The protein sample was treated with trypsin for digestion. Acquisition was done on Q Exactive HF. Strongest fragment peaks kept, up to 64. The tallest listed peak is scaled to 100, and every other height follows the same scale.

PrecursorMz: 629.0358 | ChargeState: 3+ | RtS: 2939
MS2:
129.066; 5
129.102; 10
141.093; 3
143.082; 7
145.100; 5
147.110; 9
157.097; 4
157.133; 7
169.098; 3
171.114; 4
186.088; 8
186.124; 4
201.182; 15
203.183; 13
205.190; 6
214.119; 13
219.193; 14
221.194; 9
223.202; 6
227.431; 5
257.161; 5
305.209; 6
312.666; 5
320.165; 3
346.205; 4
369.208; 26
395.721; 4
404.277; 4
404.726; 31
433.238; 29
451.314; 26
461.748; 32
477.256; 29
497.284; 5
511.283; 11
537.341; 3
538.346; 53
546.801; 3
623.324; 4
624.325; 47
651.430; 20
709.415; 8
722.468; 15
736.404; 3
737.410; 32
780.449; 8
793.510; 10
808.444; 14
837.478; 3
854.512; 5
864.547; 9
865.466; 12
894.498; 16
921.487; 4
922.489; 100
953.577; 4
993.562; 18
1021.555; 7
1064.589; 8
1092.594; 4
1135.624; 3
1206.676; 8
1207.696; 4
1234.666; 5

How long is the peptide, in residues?
It has 13 residues.

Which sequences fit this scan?
* (itraq8)-D(cam)FLAGGVAAAISK(itraq8), 0.90

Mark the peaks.
129.066 is int. AG, 129.102 is int. GV-CO, 143.082 is int. AA, 157.097 is int. GV, 186.088 is int. AGG, 214.119 is int. GGV, 305.209 is whole tag, 451.314 is y(1), 477.256 is b(1), 538.346 is y(2), 624.325 is b(2), 651.430 is y(3), 709.415 is a(3), 722.468 is y(4), 737.410 is b(3), 780.449 is a(4), 793.510 is y(5), 808.444 is b(4), 837.478 is a(5), 864.547 is y(6), 865.466 is b(5), 894.498 is a(6), 922.489 is b(6), 993.562 is a(7), 1021.555 is b(7), 1092.594 is b(8), 1206.676 is a(10), 1234.666 is b(10)

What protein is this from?
ADP/ATP translocase (SLC25A5, A0A452DTY2), residues 11 to 23 (shared; other genes: 3).

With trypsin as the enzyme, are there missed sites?
Count: 0.